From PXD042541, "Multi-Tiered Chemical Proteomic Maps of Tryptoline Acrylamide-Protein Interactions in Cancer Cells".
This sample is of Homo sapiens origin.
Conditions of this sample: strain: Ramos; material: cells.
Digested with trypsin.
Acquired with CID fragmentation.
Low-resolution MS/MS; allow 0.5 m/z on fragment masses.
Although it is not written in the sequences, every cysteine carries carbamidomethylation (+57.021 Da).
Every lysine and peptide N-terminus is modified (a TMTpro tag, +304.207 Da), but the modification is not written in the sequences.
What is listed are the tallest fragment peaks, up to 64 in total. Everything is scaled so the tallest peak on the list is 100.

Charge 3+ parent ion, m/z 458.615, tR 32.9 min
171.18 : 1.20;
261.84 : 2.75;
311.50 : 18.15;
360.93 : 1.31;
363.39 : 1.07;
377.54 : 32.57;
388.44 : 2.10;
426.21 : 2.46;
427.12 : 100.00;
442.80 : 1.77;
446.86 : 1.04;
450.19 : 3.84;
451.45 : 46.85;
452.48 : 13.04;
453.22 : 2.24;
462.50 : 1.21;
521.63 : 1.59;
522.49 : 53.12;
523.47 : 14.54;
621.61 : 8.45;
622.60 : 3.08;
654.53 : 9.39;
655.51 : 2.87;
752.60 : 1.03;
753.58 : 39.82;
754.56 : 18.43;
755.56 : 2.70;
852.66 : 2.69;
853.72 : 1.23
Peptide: AFDTLAK [medium]; GEYVVAK [very low]
More than one sequence is compatible with the scan.
Precursor neutral mass: 1372.823 Da
Labelled peaks, assuming the first: b5++ at 427.12, y2 at 522.49, y1 at 451.45, y1 M+1 at 452.48, y2++ at 261.84, b5 at 852.66, y5++ at 426.21, b5 M+1 at 853.72